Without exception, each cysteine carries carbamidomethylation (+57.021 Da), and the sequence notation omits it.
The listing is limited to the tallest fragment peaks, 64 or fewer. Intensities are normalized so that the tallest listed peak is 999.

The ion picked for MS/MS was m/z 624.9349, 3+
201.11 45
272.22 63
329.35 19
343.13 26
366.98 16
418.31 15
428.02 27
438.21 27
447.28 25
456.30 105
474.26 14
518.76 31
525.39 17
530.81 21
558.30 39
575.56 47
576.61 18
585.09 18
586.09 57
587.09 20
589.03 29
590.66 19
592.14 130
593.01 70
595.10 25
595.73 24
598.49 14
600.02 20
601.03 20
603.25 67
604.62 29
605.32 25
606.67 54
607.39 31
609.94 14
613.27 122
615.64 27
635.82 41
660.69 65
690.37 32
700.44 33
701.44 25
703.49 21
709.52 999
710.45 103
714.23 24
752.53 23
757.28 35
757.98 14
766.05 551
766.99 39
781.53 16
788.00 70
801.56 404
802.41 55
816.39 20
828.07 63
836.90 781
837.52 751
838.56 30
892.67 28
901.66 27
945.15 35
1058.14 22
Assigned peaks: 518.76 [y9²⁺], 592.14 [y10²⁺], 635.82 [y11²⁺], 709.52 [y12²⁺], 766.05 [y13²⁺], 801.56 [y14²⁺], 836.90 [y15²⁺], 901.66 [y16²⁺], 201.11 [b2], 272.22 [b3], 343.13 [b4], 456.30 [b5], 603.25 [b6], 690.37 [b7], 752.53 [y14-H3PO4²⁺], 788.00 [y15-H3PO4²⁺]
Peptide call: AEAALFSFNSSDHS(ph)PGR 85%; or AEAALFSFNSS(ph)DHSPGR 10%
Modified residues: phosphorylation on S14; Chemical formula: C77H114N23O30P; Monoisotopic mass: 1871.7840 Da; Error: -0.6 ppm; Intensity explained: 60%; Backbone bonds with an ion: 8 of 16; Precursor neutral mass: 1871.783 Da; Order not fixed by the main ion series: N9-R17

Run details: Source species: Arabidopsis thaliana. Guard cell protoplasts stopped with TCA; urea lysis, reduction/alkylation, Lys-C/trypsin digestion, phosphopeptide enrichment by HAMMOC (lactic acid-modified titania); nanoLC-MS/MS on C18, LTQ-Orbitrap, DDA top-10. The sample: material: guard cell protoplasts; extract: phosphopeptides (HAMMOC enrichment). Digestion of the proteins employed trypsin. Note that the instrument was LTQ Orbitrap. Low-resolution MS/MS; allow 0.5 m/z on fragment masses.